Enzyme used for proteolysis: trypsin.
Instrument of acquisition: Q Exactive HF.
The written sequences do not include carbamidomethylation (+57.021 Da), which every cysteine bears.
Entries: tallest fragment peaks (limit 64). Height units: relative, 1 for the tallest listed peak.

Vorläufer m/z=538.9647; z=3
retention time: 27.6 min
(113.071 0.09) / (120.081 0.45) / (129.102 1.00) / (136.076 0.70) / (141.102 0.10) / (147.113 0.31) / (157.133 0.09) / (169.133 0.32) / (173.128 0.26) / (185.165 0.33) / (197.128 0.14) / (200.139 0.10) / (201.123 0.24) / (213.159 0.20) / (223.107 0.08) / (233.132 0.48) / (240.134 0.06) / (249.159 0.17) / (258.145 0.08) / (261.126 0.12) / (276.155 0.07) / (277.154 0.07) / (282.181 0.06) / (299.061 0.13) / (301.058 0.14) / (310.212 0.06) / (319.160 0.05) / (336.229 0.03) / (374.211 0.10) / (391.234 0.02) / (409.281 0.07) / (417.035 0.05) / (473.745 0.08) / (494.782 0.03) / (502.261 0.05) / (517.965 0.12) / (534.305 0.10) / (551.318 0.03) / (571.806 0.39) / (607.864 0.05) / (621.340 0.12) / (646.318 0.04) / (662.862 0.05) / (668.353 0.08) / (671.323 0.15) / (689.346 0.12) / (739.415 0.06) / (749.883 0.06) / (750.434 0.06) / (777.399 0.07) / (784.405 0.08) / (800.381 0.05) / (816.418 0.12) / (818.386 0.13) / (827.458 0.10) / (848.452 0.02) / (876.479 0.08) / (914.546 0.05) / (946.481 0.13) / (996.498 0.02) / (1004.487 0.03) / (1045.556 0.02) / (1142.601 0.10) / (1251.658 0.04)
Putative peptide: M(ox)IIVPVKEGENIEK
Probability: 0.99
Could also be: nothing close
Modifications: oxidation on M1; Elemental formula: C71H123N17O23S; Theoretical neutral mass: 1613.8698 Da; Intensity explained: 41%; Backbone bonds with an ion: 9 of 13; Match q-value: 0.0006; Order taken from the database: M1-I2, G9-I12
Fragment assignments: y1 = 147.113, y2 = 276.155, y6 = 689.346, y7 = 818.386, y8 = 946.481, y8(2+) = 473.745, y9 = 1045.556, y10 = 1142.601, y10(2+) = 571.806, y11(2+) = 621.340, b2 = 261.126, b3 = 374.211, y1-H2O = 129.102, y2-H2O = 258.145, y7-H2O = 800.381, b2-CH4SO = 197.128, b3-CH4SO = 310.212, b4-CH4SO = 409.281, a2 = 233.132